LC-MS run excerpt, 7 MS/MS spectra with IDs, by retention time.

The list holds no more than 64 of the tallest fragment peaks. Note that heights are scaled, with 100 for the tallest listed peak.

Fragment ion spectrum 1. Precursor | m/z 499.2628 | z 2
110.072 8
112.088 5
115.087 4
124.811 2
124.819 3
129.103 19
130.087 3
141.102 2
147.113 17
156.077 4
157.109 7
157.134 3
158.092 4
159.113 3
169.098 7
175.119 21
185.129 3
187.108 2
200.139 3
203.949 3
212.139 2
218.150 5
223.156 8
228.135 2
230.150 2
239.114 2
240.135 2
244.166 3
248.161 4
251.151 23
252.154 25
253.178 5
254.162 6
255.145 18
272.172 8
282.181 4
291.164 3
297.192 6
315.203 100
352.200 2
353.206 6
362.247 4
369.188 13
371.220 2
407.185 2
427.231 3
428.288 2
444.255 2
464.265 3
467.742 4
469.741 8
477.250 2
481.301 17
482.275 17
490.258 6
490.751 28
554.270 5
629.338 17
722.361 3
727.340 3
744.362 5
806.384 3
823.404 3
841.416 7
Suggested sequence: RPDGQPATR (very high, 99%)
Fragment assignments: immonium R-NH3 at 112.088, y1-H2O at 157.109, y1-NH3 at 158.092, y1 at 175.119, b2 at 254.162, b3 at 369.188, y4-NH3 at 427.231, y4 at 444.255, prec-H2O(2+) at 490.258, prec-NH3(2+) at 490.751, b5 at 554.270, y6 at 629.338, b7 at 722.361, y7-NH3 at 727.340, y7 at 744.362, b8-NH3 at 806.384, b8 at 823.404, y8 at 841.416

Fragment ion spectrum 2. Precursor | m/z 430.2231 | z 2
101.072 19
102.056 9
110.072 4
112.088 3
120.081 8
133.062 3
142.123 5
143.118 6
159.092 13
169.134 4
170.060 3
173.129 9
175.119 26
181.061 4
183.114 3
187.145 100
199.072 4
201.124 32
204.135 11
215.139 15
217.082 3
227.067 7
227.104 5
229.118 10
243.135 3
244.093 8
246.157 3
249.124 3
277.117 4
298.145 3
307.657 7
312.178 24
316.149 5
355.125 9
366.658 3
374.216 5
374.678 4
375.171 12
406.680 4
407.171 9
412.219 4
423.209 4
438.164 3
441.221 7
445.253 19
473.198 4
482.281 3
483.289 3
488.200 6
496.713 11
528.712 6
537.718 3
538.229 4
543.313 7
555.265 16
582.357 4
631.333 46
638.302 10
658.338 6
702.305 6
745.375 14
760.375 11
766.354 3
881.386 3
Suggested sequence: VEWAQAR (high, 90%)
Fragment assignments: immonium Q at 101.072, immonium E at 102.056, immonium R-NH3 at 112.088, immonium W at 159.092, y1 at 175.119, a2 at 201.124, b2 at 229.118, y2 at 246.157, y5-NH3(2+) at 307.657, y3 at 374.216, y4 at 445.253, y5 at 631.333, y6 at 760.375
Likely interfering peptide: LSDIPEGK, charge 2, m/z 429.73; its peaks: y2 at 204.135, b3 at 316.149, y5 at 543.313, y6 at 658.338, y7 at 745.375

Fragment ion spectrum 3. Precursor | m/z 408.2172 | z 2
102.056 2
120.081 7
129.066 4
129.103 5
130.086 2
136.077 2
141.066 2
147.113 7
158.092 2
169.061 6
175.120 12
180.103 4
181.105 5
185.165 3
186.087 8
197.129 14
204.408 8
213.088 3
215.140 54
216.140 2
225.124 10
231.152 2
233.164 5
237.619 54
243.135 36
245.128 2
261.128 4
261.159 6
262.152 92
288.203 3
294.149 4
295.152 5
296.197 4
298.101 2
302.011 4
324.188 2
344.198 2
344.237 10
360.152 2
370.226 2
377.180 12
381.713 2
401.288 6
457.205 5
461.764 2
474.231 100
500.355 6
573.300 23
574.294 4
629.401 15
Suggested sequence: ELVPDSR (very high, 99%)
Fragment assignments: a1 at 102.056, y1-NH3 at 158.092, y1 at 175.120, int VP at 197.129, int PD at 213.088, a2 at 215.140, b2-H2O at 225.124, y4(2+) at 237.619, b2 at 243.135, y2-NH3 at 245.128, y2 at 262.152, y3-NH3 at 360.152, y3 at 377.180, y4-NH3 at 457.205, y4 at 474.231, y5 at 573.300

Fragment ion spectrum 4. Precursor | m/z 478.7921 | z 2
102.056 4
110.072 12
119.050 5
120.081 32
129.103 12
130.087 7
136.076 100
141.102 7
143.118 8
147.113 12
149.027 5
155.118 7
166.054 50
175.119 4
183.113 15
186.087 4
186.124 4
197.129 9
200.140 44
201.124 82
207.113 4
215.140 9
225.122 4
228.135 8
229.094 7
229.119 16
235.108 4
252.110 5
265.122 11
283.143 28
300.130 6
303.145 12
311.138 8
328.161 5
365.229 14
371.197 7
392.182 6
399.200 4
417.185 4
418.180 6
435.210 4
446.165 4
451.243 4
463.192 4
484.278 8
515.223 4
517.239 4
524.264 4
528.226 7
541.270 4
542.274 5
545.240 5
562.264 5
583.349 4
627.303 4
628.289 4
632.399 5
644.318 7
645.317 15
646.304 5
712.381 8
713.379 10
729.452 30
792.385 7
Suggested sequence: NLPSSVLVK (high, 90%)
Fragment assignments: y1-H2O at 129.103, y1-NH3 at 130.087, y1 at 147.113, a2 at 200.140, b2 at 228.135, y7(2+) at 365.229, y6 at 632.399, y7 at 729.452

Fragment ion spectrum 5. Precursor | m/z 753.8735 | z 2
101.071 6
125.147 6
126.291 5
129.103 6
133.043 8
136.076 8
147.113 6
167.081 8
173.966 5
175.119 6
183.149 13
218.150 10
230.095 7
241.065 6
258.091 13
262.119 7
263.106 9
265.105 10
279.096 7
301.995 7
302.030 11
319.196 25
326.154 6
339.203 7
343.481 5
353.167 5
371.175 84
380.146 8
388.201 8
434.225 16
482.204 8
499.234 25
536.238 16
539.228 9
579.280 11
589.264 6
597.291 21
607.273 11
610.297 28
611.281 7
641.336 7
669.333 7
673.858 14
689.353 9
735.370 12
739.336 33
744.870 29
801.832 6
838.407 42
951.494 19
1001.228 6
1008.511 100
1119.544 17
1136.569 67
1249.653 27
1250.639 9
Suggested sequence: C(cam)PIQGLVEGQSYR (very high, 99%)
Fragment assignments: immonium Q at 101.071, a1 at 133.043, immonium Y at 136.076, y1 at 175.119, a2 at 230.095, b2 at 258.091, int PIQ at 339.203, b3-H2O at 353.167, b3 at 371.175, b4-NH3 at 482.204, b4 at 499.234, b5-NH3 at 539.228, y5 at 610.297, b6 at 669.333, y12(2+) at 673.858, y6 at 739.336, prec-H2O(2+) at 744.870, y7 at 838.407, y8 at 951.494, y9 at 1008.511, y10-NH3 at 1119.544, y10 at 1136.569, y11 at 1249.653

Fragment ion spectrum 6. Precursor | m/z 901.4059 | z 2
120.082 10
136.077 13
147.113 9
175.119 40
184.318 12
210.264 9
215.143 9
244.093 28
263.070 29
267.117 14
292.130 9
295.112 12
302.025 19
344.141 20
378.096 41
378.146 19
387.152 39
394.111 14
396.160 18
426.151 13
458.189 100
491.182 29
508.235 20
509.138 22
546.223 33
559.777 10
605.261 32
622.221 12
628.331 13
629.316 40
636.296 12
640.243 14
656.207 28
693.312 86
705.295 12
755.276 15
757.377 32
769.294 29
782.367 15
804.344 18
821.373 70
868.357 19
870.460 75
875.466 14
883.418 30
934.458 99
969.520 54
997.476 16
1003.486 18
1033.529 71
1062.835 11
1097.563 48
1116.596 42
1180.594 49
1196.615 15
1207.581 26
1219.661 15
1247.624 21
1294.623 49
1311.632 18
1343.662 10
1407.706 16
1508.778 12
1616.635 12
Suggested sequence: IDDM(ox)MFVLQGQWM(ox)R (very high, 98%)
Fragment assignments: immonium F at 120.082, y1 at 175.119, b3 at 344.141, int DDM(ox) at 378.096, int DM(ox)M at 394.111, int M(ox)MF at 426.151, b4 at 491.182, y3 at 508.235, int DDM(ox)M at 509.138, b5 at 622.221, y5-CH4SO at 629.316, y4 at 636.296, y5 at 693.312, b6-CH4SO at 705.295, y6-CH4SO at 757.377, b6 at 769.294, y6-NH3 at 804.344, y6 at 821.373, b7 at 868.357, y7-CH4SO at 870.460, y7 at 934.458, y8 at 1033.529, y9-CH4SO at 1116.596, y9 at 1180.594, y10-NH3 at 1294.623, y10 at 1311.632

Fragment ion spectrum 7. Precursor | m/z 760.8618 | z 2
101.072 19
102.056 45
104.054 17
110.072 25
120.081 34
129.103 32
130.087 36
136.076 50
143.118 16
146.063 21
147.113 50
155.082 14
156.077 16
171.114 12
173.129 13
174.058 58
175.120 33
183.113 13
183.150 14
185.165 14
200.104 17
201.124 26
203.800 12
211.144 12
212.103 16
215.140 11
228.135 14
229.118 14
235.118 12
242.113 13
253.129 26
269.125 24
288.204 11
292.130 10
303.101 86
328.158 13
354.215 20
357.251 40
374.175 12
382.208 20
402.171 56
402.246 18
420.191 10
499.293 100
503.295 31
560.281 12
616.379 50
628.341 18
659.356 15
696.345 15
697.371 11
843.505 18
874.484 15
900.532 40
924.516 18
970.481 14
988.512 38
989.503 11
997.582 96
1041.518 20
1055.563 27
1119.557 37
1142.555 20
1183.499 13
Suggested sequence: (ac)-MEVMNLM(ox)EQPIK (very high, 99%)
Fragment assignments: immonium Q at 101.072, immonium E at 102.056, immonium M at 104.054, y1-H2O at 129.103, y1-NH3 at 130.087, a1 at 146.063, y1 at 147.113, b1 at 174.058, b2 at 303.101, y3 at 357.251, a3 at 374.175, b3 at 402.171, y9(2+) at 560.281, y8-CH4SO at 924.516, y8 at 988.512, y9-CH4SO at 1055.563, y9 at 1119.557

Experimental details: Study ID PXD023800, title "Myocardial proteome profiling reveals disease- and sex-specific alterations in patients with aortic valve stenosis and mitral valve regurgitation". The sample was prepared from Homo sapiens. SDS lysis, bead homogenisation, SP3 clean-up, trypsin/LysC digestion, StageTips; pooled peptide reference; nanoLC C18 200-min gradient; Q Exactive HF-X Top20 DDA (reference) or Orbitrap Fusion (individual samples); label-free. Sample details: run type: pooled QC; method: Q Exactive HF-X, label-free data-dependent acquisition, unfractionated. The peptides come from proteins digested with trypsin. Precursors were fragmented using HCD.